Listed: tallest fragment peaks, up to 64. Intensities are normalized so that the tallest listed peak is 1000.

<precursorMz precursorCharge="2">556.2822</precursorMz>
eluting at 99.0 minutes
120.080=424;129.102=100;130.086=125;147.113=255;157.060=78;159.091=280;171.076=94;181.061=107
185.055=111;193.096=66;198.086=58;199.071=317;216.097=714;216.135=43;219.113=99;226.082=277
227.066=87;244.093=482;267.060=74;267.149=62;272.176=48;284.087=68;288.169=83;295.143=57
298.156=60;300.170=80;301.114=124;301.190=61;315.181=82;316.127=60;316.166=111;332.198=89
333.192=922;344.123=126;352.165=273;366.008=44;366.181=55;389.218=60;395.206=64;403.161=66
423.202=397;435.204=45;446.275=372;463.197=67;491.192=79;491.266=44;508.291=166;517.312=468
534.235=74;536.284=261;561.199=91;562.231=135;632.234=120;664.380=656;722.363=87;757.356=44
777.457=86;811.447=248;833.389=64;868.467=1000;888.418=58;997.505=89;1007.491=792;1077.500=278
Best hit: NEGFFALWK
How sure: secure, 99%
PTMs: none; Formula: C55H74N12O13; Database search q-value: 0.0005; Protein: Mitochondrial 2-oxoglutarate/malate carrier protein (g.40966, A0A1B6FLT0); Residues: 261-269
Ions assigned:
  147.113 y1
  333.192 y2
  446.275 y3
  517.312 y4
  664.380 y5
  811.447 y6
  868.467 y7
  997.505 y8
  244.093 b2
  301.114 b3
  129.102 y1-H2O
  130.086 y1-NH3
  315.181 y2-H2O
  316.166 y2-NH3
  226.082 b2-H2O
  227.066 b2-NH3
  284.087 b3-NH3
  216.097 a2
  219.113 internal-FA
  267.149 internal-FF-CO
  272.176 internal-LW-CO
  295.143 internal-FF
  300.170 internal-LW
  332.198 internal-FAL
  352.165 internal-GFF
  366.181 internal-FFA
  423.202 internal-GFFA
  120.080 Imm-F
  159.091 Imm-W

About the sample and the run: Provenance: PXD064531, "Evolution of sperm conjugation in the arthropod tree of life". Recorded for this sample: organism: Lepyronia quadrangularis; material: spermatostyles (pooled from several males); extract: SDS-PAGE gel slice, in-gel tryptic digest; fraction: gel slice 4. Cleavage enzyme: trypsin. Data acquired on Orbitrap Fusion Lumos.